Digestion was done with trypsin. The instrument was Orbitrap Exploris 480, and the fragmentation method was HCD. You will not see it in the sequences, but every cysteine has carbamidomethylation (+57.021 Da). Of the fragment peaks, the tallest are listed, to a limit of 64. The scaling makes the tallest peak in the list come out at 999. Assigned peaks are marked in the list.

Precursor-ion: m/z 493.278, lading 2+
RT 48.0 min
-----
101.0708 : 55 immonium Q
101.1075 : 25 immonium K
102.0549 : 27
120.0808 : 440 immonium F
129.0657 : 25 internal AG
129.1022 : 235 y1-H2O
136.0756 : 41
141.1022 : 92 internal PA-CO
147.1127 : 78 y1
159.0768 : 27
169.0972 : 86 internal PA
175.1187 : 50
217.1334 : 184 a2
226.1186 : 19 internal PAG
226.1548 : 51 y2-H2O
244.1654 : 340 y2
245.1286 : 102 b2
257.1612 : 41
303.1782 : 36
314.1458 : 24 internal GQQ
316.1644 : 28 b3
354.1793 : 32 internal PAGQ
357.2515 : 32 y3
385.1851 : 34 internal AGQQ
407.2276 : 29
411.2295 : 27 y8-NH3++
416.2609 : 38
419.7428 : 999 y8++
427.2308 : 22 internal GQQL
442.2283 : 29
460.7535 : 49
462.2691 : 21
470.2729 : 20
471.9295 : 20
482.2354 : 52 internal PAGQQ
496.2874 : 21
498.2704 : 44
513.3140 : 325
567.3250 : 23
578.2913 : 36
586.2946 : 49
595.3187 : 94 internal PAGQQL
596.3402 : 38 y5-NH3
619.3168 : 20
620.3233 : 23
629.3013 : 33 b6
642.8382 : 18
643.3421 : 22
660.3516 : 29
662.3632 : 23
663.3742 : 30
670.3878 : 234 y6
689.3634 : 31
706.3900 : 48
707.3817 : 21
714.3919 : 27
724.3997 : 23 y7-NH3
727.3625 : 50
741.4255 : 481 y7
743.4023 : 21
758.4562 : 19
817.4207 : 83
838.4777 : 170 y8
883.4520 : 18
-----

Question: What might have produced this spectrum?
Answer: FPAGQQLPK (confidence 0.99)
Probable second peptide in the scan: KIGFEGGQM(ox)PLQR, charge 3, m/z 492.93; its peaks: 175.1187 is y1, 303.1782 is y2, 416.2609 is y3, 513.3140 is y4, 660.3516 is y5, 689.3634 is b7, 817.4207 is b8